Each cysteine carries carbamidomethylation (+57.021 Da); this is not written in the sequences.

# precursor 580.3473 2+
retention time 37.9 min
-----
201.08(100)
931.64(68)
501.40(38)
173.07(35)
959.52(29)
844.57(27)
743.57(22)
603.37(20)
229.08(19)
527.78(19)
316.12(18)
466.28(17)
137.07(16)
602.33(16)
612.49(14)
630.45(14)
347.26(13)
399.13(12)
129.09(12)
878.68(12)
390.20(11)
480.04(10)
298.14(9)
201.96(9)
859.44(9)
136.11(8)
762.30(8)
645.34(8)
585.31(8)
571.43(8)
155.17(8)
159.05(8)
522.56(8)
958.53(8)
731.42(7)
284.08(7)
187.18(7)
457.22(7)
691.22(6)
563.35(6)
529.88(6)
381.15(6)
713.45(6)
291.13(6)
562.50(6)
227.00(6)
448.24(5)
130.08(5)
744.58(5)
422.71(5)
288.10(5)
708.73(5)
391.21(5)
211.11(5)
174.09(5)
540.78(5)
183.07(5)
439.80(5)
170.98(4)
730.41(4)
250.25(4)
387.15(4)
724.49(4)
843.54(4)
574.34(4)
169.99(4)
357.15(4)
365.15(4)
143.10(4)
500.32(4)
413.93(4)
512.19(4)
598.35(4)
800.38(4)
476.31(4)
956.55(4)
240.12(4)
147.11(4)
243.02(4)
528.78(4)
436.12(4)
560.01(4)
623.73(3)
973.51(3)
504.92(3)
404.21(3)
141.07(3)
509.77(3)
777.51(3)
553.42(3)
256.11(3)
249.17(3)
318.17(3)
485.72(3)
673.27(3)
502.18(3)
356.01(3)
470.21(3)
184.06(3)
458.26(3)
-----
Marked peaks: {"a2": 201.08, "y8": 931.64, "y4": 501.40, "y7": 844.57, "y6": 743.57, "b2": 229.08, "b3": 316.12, "y8++": 466.28, "y1-H2O": 137.07, "y5-H2O": 612.49, "y5": 630.45, "b4-H2O": 399.13, "b3-H2O": 298.14, "prec-H2O++": 571.43, "y1": 155.17, "y6 M+1": 744.58, "a3": 288.10, "b2-H2O": 211.11}
Likeliest peptide: DLSTIEPLK(+8)K(+8), 50%; or DISTLEPLK(+8)K(+8), 50%
Mass alone cannot separate the I and L versions.

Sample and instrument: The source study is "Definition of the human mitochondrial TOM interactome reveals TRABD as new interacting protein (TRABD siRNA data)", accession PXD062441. The origin of the sample is Homo sapiens. Sample details: strain: HEK293 Flp-In T-REx; material: whole cell lysate; medium: SILAC DMEM high glucose with 10% dialyzed FBS; time: 72 h after siRNA transfection; silac mix: TRABD siRNA versus non-targeting siRNA. Enzyme used for proteolysis: trypsin. Which instrument and fragmentation? Orbitrap Ascend and HCD. Fragments were measured at unit resolution, so match them within 0.5 m/z.